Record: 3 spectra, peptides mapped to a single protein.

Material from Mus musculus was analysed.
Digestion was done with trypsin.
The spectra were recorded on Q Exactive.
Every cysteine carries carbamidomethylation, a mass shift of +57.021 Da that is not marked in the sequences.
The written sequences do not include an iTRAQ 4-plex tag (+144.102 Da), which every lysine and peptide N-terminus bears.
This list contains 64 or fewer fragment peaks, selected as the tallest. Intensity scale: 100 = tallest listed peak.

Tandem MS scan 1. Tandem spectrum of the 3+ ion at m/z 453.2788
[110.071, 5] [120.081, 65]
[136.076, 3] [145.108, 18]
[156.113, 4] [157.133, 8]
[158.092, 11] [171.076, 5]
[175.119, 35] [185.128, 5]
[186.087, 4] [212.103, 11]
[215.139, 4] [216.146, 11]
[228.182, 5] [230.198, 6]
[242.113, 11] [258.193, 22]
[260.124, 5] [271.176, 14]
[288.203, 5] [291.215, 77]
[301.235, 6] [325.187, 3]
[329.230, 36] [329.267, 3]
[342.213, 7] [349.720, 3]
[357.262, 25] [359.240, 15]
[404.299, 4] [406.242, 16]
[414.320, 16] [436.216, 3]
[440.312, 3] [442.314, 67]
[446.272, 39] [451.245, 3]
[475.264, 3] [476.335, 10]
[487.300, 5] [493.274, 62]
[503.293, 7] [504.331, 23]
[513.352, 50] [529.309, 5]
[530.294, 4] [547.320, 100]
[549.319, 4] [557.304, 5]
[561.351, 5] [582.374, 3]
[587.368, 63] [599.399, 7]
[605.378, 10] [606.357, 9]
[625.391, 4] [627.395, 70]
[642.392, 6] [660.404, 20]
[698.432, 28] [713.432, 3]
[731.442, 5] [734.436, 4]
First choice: ALLANALTSALR
How sure: very high
Matched peaks: 175.119 y1, 288.203 y2, 359.240 y3, 446.272 y4, 547.320 y5, 660.404 y6, 731.442 y7, 216.146 b1, 329.230 b2, 442.314 b3, 513.352 b4, 627.395 b5, 698.432 b6, 158.092 y1-17, 271.176 y2-17, 342.213 y3-17, 529.309 y5-18, 530.294 y5-17, 642.392 y6-18, 713.432 y7-18, 301.235 a2, 414.320 a3, 599.399 a5, 157.133 internal-LA-28, 185.128 internal-LA, 186.087 internal-AN, 215.139 internal-LT, 242.113 internal-TSA-18, 260.124 internal-TSA, 145.108 tag ion

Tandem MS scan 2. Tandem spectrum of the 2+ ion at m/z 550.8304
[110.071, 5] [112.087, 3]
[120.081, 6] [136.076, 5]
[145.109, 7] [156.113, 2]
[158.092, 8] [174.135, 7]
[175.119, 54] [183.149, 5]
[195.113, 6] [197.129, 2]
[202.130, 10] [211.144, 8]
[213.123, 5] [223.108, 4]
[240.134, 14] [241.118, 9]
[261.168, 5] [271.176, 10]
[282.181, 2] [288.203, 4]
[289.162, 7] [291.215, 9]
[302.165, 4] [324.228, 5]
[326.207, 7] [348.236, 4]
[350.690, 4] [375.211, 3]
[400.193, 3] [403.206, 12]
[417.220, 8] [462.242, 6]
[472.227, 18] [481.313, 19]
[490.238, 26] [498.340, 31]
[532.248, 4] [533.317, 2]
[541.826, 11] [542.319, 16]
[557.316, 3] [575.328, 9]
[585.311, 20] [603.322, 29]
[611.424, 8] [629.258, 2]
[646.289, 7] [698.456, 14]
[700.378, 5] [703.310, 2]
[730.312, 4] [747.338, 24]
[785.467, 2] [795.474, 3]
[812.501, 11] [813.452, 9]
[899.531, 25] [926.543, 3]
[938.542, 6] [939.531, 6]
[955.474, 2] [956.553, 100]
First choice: GSNSLPLLR
How sure: very high
Matched peaks: 175.119 y1, 288.203 y2, 498.340 y4, 611.424 y5, 698.456 y6, 812.501 y7, 899.531 y8, 202.130 b1, 289.162 b2, 403.206 b3, 490.238 b4, 603.322 b5, 700.378 b6, 813.452 b7, 926.543 b8, 158.092 y1-17, 271.176 y2-17, 481.313 y4-17, 795.474 y7-17, 472.227 b4-18, 585.311 b5-18, 174.135 a1, 261.168 a2, 375.211 a3, 462.242 a4, 575.328 a5, 785.467 a7, 541.826 parent-18^2+, 542.319 parent-17^2+, 183.149 internal-LP-28, 211.144 internal-LP, 324.228 internal-LPL, 112.087 imm R-17, 145.109 tag ion

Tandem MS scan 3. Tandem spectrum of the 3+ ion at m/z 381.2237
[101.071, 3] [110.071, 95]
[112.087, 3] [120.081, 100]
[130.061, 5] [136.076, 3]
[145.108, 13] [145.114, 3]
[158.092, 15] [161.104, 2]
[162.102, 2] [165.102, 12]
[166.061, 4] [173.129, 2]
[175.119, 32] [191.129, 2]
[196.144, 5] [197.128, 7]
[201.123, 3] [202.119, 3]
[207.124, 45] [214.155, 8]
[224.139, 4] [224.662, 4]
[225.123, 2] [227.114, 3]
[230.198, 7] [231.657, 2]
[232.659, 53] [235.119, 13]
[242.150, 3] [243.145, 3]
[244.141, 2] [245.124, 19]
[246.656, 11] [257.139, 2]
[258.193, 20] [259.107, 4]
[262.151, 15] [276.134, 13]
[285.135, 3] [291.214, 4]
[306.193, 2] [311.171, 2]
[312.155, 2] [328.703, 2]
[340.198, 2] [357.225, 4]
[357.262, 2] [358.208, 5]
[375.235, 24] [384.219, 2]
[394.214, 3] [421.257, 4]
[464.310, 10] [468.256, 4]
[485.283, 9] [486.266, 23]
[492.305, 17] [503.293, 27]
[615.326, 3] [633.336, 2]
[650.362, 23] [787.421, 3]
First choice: LPHFQLSR
How sure: very high
Matched peaks: 175.119 y1, 262.151 y2, 375.235 y3, 503.293 y4, 650.362 y5, 787.421 y6, 394.214 y6^2+, 258.193 b1, 492.305 b3, 246.656 b3^2+, 384.219 b5^2+, 158.092 y1-17, 244.141 y2-18, 245.124 y2-17, 357.225 y3-18, 358.208 y3-17, 485.283 y4-18, 486.266 y4-17, 243.145 y4-18^2+, 633.336 y5-17, 230.198 a1, 464.310 a3, 173.129 internal-LS-28, 201.123 internal-LS, 207.124 internal-PH-28, 214.155 internal-QL-28, 235.119 internal-PH, 242.150 internal-QL, 257.139 internal-HF-28, 276.134 internal-FQ, 285.135 internal-HF, 101.071 imm Q, 110.071 imm H, 112.087 imm R-17, 120.081 imm F, 145.108 tag ion

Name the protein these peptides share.
Transmembrane protein 33 (Tmem33, Q9CR67).

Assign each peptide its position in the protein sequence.
ALLANALTSALR (58-69), LPHFQLSR (74-81), GSNSLPLLR (135-143).

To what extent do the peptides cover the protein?
Coverage by residue: 29 of 247 (12%).